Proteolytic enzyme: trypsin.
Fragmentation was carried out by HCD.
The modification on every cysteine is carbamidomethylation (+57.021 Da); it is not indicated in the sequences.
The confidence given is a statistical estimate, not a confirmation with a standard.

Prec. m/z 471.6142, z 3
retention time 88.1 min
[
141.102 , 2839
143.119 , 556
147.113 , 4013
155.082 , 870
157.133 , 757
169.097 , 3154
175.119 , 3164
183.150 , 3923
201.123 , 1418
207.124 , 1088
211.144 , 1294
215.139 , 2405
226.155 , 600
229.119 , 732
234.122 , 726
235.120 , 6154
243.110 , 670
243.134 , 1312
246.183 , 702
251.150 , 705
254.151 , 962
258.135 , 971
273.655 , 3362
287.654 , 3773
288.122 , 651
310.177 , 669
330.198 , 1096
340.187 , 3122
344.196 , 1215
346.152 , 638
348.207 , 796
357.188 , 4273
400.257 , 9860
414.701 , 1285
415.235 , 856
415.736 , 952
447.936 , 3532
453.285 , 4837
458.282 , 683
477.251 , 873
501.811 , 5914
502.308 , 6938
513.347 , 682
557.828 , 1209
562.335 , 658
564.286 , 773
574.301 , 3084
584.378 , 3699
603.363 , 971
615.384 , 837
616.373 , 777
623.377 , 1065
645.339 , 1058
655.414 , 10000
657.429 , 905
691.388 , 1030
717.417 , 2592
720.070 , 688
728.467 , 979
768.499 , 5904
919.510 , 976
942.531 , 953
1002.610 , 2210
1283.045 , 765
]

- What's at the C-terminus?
  Lysine (K).

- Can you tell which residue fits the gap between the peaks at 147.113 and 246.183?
  The peaks are 99.070 apart, matching valine (V) with residue mass 99.068.

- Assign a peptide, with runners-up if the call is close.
  APLEPHIAALPGVK, probability 99%

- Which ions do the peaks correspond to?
  655.414: y7
400.257: y4
502.308: y10^2+ isotope
235.120: int. PH
501.811: y10^2+
768.499: y8
453.285: y9^2+
147.113: y1
183.150: int. PL-CO
584.378: y6
447.936: y13^3+
169.097: b2
340.187: int. PLE
574.301: int. PLEPH
141.102: a2
215.139: int. LE-CO
1002.610: y10
243.134: int. LE
211.144: int. PL
207.124: int. PH-CO
645.339: b6
603.363: int. PHIAAL
254.151: int. PGV
155.082: int. PG
415.235: b8^2+
251.150: int. HI
246.183: y2
513.347: y5